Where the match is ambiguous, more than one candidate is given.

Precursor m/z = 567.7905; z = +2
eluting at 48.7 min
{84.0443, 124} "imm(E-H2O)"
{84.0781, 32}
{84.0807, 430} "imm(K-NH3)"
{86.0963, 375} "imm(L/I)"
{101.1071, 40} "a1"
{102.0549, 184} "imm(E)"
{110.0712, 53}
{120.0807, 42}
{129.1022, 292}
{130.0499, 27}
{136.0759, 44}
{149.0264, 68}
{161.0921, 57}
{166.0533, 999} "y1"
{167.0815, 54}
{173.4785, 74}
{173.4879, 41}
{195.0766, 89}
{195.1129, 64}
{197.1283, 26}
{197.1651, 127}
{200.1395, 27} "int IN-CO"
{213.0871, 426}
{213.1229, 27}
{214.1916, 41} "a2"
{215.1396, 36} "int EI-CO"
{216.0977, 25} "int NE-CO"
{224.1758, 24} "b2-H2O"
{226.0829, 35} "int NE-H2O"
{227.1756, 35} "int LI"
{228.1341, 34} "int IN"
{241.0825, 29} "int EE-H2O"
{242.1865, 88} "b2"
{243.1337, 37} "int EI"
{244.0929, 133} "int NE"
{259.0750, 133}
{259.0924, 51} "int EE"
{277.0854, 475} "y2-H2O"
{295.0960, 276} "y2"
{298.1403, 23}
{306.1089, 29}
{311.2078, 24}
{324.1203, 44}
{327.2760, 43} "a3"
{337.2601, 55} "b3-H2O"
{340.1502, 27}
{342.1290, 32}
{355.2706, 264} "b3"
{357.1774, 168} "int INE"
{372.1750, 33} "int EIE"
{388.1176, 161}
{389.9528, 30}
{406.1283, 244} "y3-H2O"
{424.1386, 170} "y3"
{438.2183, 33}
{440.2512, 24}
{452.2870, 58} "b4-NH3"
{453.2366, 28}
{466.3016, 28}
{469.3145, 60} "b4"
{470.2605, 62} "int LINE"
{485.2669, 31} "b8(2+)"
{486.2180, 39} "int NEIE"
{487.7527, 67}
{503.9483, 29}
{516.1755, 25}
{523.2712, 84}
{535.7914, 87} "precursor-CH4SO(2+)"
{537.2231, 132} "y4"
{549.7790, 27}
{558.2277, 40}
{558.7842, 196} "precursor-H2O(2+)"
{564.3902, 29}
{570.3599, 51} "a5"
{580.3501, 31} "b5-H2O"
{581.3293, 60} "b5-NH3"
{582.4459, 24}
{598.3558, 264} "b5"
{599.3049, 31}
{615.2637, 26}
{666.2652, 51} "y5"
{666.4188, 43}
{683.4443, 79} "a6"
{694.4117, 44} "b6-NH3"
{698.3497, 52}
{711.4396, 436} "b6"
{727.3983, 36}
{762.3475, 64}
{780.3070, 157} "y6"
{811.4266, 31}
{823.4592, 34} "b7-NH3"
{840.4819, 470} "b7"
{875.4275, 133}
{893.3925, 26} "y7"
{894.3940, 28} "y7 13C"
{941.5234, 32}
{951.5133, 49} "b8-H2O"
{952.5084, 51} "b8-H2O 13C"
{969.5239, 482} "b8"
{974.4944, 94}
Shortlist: {"KLINEIEEM(+15.99)": "99%"}
Chemical formula: C48H83N11O18S
Calculated mass: 1133.5638 Da
Mass error: +2.3 ppm
Matched intensity: 71%
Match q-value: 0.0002
From protein: Methylmalonyl-CoA mutase, mitochondrial (MMUT, P22033)
Organism: Homo sapiens
Measured neutral mass: 1133.566 Da
Residues whose order the peaks leave open: K1-L2

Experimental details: Sampled organism(s): Homo sapiens. Sample conditions: run type: fraction series; strain: SK-N-MC expressing HLA-A*02:01; material: cells; health: Ewing sarcoma; treatment: interferon gamma; dose: 100 IU/mL; time: 24 h; extract: HLA class I peptides (bb7.2 immunoprecipitation); fraction: 3. Enzyme field: none; sample not digested. Fragmentation by HCD; spectra measured on Orbitrap Fusion.